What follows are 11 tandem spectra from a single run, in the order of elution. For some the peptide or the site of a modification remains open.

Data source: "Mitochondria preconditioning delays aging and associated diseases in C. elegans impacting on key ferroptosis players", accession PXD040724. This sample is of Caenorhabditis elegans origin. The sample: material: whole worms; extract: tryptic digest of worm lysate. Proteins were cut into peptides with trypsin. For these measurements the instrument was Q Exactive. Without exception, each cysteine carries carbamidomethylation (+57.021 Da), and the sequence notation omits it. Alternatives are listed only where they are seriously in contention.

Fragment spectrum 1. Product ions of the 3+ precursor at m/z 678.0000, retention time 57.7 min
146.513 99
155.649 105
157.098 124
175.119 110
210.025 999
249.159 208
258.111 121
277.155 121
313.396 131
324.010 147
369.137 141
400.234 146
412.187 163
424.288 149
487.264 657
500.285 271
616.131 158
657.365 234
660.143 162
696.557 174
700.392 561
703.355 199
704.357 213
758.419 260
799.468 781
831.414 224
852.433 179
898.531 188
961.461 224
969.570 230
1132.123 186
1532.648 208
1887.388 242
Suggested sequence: KIDSLCAGADENTGLSPQR
Confidence in the match: very likely, 90%
Modified residues: only the fixed ones; Calculated mass: 2030.9691 Da; Cleavages seen: 5 of 18
Interpreted peaks: 175.119 y1, 400.234 y3, 487.264 y4, 657.365 y6, 758.419 y7

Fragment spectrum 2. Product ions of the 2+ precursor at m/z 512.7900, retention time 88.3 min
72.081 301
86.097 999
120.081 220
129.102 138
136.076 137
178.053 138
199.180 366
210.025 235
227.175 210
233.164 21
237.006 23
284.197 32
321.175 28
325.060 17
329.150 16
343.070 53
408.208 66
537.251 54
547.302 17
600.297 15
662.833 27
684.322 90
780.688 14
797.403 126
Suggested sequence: LLLFESSSK at M+1
Confidence in the match: very likely, 90%
Modified residues: none; Calculated mass: 1022.5648 Da; Cleavages seen: 5 of 8
Interpreted peaks: 86.097 imm L/I, 120.081 imm F, 129.102 y1-H2O, 199.180 a2, 227.175 b2, 321.175 y3, 408.208 y4, 537.251 y5, 684.322 y6, 797.403 y7

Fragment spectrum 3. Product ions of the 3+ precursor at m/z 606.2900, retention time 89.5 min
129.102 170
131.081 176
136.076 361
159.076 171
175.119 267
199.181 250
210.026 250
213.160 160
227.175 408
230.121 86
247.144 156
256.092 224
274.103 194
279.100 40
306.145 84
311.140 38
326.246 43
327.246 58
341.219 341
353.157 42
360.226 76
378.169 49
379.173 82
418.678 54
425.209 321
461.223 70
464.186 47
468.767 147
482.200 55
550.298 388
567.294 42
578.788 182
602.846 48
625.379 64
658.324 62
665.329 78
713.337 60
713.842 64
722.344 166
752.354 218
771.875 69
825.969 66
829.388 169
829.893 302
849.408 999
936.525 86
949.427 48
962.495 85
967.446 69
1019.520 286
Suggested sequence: unknown

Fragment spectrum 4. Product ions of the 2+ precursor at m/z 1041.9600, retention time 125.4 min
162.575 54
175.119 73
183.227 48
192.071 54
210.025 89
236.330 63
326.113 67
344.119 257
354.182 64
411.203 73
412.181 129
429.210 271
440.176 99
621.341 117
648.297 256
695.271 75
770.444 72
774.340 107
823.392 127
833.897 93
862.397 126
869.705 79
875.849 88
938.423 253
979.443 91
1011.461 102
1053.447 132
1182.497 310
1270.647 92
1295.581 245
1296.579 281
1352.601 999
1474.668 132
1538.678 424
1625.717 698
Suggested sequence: unidentified

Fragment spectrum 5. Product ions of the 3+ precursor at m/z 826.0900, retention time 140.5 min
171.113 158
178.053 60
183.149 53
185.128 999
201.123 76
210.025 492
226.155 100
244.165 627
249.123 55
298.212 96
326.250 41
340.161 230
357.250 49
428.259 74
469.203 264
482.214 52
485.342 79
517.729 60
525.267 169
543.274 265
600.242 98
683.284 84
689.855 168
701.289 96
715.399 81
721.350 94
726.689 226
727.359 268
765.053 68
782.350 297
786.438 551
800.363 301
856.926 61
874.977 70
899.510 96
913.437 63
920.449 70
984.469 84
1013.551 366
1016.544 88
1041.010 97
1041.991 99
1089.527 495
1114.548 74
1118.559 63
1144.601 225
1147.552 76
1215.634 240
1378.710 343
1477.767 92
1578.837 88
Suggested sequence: ALLPNQEMTVYAMNIADDKLPK at M+1
Confidence in the match: very likely, 90%
Modified residues: none; Calculated mass: 2474.2549 Da; Cleavages seen: 15 of 21
Interpreted peaks: 185.128 b2, 201.123 internal TV, 226.155 y2-H2O, 244.165 y2, 298.212 b3, 340.161 internal PNQ, 357.250 y3, 469.203 internal PNQE, 485.342 y4, 600.242 internal PNQEM, 689.855 y12++, 701.289 internal PNQEMT, 715.399 y6, 726.689 y19+++, 786.438 y7, 899.510 y8, 1013.551 y9, 1041.010 y18++, 1089.527 y19++, 1144.601 y10, 1215.634 y11, 1378.710 y12, 1477.767 y13, 1578.837 y14

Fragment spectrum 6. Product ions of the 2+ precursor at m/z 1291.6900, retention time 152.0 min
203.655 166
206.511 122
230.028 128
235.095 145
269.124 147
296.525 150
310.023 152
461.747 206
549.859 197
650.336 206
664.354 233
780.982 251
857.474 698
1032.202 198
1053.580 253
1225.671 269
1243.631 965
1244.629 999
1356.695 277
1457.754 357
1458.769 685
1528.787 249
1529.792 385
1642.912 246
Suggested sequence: not identified

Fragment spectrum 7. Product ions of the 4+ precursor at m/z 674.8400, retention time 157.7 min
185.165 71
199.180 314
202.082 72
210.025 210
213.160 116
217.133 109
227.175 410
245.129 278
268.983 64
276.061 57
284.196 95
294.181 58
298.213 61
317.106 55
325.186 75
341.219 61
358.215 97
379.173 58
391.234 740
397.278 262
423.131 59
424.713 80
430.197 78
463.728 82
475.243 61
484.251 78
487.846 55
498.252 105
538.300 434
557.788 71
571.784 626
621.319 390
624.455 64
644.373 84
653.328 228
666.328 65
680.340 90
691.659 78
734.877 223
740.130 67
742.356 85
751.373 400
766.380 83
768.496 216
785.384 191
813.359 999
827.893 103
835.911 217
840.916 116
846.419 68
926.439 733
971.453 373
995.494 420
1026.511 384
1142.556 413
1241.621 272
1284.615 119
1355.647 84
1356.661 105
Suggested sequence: KHLEGDAPFFVLNSDVICDFPFK at M+1
Confidence in the match: very likely, 90%
Modified residues: only the fixed ones; Calculated mass: 2694.3152 Da; Cleavages seen: 14 of 22
Interpreted peaks: 185.165 internal VL-CO, 202.082 internal NS, 213.160 internal VL, 217.133 internal PF-CO, 245.129 internal PF, 294.181 y2, 317.106 internal NSD, 391.234 y3, 423.131 internal CDF, 424.713 b8++, 463.728 y7++, 498.252 b9++, 538.300 y4, 571.784 b10++, 621.319 b11++, 653.328 y5, 680.340 b6, 734.877 b13++, 751.373 b7, 813.359 y6, 835.911 b15++, 926.439 y7, 995.494 b9, 1142.556 b10, 1241.621 b11

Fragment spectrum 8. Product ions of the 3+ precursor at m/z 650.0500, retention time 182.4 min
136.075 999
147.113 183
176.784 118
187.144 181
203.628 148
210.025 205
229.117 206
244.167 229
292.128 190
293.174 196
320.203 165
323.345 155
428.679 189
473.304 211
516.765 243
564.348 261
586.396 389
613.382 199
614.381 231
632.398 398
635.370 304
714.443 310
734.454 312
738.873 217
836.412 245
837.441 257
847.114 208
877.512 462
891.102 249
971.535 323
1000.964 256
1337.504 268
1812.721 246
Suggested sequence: no confident match

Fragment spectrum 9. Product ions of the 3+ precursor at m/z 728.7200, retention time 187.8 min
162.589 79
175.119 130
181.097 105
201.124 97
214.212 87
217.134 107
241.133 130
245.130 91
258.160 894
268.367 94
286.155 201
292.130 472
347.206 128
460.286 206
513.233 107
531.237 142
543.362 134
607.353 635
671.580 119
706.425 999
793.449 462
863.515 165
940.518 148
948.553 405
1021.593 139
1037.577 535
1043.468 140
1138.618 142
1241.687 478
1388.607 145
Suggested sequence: no reliable match

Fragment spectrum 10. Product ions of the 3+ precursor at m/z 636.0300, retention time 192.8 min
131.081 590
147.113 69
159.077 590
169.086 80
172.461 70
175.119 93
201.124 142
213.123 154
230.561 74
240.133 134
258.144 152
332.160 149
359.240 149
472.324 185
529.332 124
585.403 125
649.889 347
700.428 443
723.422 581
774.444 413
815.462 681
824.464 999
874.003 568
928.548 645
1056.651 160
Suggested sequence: not identified

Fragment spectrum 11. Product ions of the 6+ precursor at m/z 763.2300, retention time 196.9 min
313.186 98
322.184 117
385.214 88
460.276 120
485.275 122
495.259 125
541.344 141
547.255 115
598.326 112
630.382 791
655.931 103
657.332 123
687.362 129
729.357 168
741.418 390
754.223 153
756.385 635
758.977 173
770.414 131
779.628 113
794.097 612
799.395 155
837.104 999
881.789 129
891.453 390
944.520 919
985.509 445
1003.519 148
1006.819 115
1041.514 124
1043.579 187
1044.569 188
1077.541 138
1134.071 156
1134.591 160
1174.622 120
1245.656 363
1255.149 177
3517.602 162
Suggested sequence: no peptide assigned